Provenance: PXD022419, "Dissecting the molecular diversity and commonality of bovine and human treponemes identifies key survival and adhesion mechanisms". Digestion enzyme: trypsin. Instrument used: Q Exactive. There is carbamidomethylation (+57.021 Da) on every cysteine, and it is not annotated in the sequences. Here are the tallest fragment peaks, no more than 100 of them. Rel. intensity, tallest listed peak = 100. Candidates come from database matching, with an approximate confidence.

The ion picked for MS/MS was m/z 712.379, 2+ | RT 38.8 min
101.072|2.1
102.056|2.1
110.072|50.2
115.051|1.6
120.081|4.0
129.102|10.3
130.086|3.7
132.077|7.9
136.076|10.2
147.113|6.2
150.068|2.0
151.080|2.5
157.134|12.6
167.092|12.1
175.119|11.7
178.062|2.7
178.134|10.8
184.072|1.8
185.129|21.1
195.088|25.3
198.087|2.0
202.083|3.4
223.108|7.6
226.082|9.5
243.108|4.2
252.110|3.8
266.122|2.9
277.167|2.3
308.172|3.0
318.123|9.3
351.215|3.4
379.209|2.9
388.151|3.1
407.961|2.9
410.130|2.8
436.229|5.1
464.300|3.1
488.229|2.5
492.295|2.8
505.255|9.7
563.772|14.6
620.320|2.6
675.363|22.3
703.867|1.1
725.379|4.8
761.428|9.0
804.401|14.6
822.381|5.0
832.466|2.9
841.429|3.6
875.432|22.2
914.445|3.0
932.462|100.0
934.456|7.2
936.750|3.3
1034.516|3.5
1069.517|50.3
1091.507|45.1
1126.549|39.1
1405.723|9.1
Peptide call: IAIGHGAEGIGLCR
Probability: 99%
Close rivals: none
Molecular formula: C60H102N20O18S; Monoisotopic mass: 1422.7402 Da; Protein: Pyruvate, phosphate dikinase (ppdK, S6A7V9); Position in protein: 565-578; Neutral mass: 1422.743 Da; Residues whose order the peaks leave open: I1-A2, G9-I10, G11-C13
Labelled peaks: 175.119 [y1], 505.255 [y4], 675.363 [y6], 804.401 [y7], 875.432 [y8], 932.462 [y9], 1069.517 [y10], 1126.549 [y11], 563.772 [y11++], 620.320 [y12++], 185.129 [b2], 492.295 [b5], 318.123 [y2-NH3], 488.229 [y4-NH3], 914.445 [y9-H2O], 157.134 [a2], 464.300 [a5], 703.867 [precursor-NH3++], 167.092 [internal GH-CO], 195.088 [internal GH], 252.110 [internal GHG], 308.172 [internal IGH], 379.209 [internal AIGH], 102.056 [imm E], 110.072 [imm H]